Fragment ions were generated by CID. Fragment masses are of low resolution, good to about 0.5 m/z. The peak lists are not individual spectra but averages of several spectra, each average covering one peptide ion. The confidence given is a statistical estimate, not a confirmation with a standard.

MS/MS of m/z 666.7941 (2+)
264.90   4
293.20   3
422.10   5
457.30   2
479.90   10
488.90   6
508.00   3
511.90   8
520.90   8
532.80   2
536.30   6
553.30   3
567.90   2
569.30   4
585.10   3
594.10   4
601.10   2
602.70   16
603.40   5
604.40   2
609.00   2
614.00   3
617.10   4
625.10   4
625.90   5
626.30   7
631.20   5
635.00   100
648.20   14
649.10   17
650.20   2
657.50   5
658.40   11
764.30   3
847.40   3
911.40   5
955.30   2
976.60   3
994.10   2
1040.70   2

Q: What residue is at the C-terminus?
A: Residue: lysine (K).

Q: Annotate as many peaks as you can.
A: 536.30 y4, 764.30 y6 +VE, 520.90 y8++ +EM(ox), 293.20 b2 +YE, 569.30 b4 +EM(ox), 648.20 y5-NH3, 511.90 y8-H2O++

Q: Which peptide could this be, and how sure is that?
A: YEEM(ox)VENM(ox)KK
Match probability: 99%

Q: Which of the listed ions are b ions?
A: b2 and b4.

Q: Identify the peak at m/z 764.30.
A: m/z 764.30 is due to y6, that is, the last 6 residues (VENMKK), charge 1+.

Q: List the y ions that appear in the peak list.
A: y4, y6 and y8.

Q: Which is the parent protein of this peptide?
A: Checkpoint signal transducer rad25 (rad25, P42657), residues 21 to 30.